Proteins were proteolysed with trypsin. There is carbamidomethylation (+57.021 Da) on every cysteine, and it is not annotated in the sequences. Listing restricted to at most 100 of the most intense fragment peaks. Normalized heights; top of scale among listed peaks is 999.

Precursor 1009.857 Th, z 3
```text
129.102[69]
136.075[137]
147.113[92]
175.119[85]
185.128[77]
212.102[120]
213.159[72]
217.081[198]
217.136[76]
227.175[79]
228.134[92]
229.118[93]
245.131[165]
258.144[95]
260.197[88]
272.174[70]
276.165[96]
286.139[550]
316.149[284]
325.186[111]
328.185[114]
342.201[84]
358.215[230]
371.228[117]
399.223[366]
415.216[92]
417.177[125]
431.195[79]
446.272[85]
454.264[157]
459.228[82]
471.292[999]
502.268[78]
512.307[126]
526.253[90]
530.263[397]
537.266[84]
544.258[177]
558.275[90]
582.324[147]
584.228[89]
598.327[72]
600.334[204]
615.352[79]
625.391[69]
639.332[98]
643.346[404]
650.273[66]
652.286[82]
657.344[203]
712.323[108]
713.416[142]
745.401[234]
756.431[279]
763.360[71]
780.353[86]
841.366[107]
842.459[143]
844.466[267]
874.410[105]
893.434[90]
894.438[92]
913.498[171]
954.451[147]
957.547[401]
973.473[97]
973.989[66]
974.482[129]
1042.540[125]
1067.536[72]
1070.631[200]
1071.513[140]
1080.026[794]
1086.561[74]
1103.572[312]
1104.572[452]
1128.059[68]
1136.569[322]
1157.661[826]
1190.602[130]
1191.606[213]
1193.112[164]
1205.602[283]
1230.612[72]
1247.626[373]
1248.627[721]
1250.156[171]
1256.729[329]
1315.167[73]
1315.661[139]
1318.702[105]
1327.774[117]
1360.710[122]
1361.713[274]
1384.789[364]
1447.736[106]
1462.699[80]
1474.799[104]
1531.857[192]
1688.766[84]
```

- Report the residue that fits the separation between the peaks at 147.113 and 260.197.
  Subtraction gives 113.084, which matches the residue mass of leucine or isoleucine (L/I) (113.084).

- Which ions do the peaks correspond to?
  129.102: y1-H2O
136.075: imm Y
147.113: y1
258.144: a3
260.197: y2
286.139: b3
325.186: int PNL
328.185: int DVI
358.215: int IMI
371.228: a4
399.223: b4
454.264: y4-NH3
459.228: int DVIM
471.292: y4
502.268: a5
530.263: b5
582.324: y5-H2O
584.228: int PDENQ
600.334: y5
615.352: a6
643.346: b6
712.323: int PDENQK
713.416: y6
756.431: b7
842.459: y7
913.498: y8
973.989: y16 2+
974.482: y16 2+ isotope
1042.540: y9
1071.513: y18-NH3 2+
1080.026: y18 2+
1128.059: y19-NH3 2+
1136.569: y19 2+
1193.112: y20 2+
1205.602: y10
1315.167: y22 2+
1315.661: y22 2+ isotope
1447.736: y12

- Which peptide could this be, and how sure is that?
  1. ADVIMILLPDENQKEIYEAEIEPNLK	99%

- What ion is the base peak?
  m/z: 471.292 | Ion: y4 | Description: the last 4 residues (PNLK), charge 1+

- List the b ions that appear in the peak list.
  b3, b4, b5, b6 and b7.

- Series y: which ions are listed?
  y1, y2, y4, y5, y6, y7, y8, y9, y10, y12, y16, y18, y19, y20 and y22.

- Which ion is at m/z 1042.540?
  The peak at m/z 1042.540 is assigned to y9, which represents the last 9 residues (EAEIEPNLK), charge 1+.